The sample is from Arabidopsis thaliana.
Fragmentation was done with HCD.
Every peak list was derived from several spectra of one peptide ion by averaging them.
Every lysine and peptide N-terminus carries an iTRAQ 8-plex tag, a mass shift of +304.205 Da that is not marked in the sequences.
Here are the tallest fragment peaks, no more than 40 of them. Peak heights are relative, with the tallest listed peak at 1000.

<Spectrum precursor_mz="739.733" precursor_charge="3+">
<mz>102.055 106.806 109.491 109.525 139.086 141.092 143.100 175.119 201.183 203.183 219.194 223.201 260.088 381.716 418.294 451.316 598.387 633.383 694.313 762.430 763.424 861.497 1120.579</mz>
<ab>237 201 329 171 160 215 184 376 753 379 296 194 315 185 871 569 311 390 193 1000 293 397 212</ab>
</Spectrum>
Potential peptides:
- ISQEVSGDALGEEFK: weak
- LSQEVSGDALGEEFK: weak
Explained peaks for the first candidate: Imm-E 102.055 | int SGD 260.088 | b1 418.294 | y1 451.316 | y2 598.387 | b3 633.383 | b4 762.430 | b4 13C 763.424 | b5 861.497 | b8 1120.579